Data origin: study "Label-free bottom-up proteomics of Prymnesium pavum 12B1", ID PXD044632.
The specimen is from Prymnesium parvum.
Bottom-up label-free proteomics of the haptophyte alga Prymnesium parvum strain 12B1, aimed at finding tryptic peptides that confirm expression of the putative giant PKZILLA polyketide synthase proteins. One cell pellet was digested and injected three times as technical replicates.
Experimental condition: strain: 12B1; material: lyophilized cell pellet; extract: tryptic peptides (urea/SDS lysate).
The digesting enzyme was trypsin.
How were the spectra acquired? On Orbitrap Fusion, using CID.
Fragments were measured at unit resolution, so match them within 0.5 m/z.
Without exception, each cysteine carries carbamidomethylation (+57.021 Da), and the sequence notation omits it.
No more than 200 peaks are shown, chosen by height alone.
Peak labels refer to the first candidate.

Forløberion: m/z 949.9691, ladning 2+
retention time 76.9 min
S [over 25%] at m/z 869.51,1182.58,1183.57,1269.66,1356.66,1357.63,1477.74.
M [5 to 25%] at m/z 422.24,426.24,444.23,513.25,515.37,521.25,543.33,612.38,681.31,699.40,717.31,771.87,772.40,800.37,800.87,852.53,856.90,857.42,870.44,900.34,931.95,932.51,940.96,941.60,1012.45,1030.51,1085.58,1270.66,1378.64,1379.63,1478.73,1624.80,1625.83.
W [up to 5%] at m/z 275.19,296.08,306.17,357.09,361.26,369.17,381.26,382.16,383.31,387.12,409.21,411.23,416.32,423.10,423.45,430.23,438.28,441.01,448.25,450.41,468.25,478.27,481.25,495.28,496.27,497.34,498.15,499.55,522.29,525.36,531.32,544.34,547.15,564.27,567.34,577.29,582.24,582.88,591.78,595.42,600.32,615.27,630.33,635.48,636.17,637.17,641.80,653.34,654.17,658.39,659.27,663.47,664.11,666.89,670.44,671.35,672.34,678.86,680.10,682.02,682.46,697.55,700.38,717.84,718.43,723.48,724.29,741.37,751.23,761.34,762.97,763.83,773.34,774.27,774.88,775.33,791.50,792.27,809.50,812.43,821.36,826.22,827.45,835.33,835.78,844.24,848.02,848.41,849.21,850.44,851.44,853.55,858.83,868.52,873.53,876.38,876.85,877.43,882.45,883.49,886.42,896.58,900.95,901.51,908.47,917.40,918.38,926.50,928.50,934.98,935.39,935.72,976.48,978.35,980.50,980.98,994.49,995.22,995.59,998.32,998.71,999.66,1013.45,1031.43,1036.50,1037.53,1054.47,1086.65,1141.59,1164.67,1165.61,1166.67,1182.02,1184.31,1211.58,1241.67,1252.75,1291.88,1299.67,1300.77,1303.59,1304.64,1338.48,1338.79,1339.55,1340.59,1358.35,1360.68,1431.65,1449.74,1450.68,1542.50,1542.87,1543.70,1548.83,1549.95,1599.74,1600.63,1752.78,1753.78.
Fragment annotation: 1182.58 y10; 869.51 y7; 1356.66 y12; 1183.57 y10+i; 1269.66 y11; 1477.74 b14; 1357.63 y12+i; 870.44 y7+i; 1270.66 y11+i; 1478.73 b14+i; 800.37 y14^2; 422.24 y3; 857.42 y15^2; 1030.51 b10; 940.96 precursor-18^2; 1624.80 b15; 1378.64 b13; 1012.45 b10-18; 699.40 b7-18; 1625.83 b15+i; 521.25 y4; 772.40 y6; 1085.58 y9; 717.31 b7; 543.33 b5; 771.87 y13^2; 1379.63 b13+i; 852.53 y7-17; 515.37 a5; 612.38 b6-18; 658.39 y5; 1165.61 y10-17; 525.36 b5-18; 1164.67 y10-18; 1599.74 y14; 1013.45 b10-18+i; 1339.55 y12-17; 1752.78 b16; 630.33 b6; 1600.63 y14+i; 1166.67 y10-17+i; 423.10 y3+i; 851.44 y7-18; 1086.65 y9+i; 1031.43 b10+i; 1340.59 y12-17+i; 1449.74 a14; 1753.78 b16+i; 544.34 b5+i; 1543.70 y13+i; 1542.87 y13; 659.27 y5+i; 853.55 y7-17+i; 522.29 y4+i; 773.34 y6+i
Top hit: VSLGWSSPSEPNHVFQK
Reliability: firm
Mods: none
Chemical formula: C86H127N23O26
Calculated mass: 1897.9323 Da
Mass error: -4.5 ppm
Matched intensity: 67%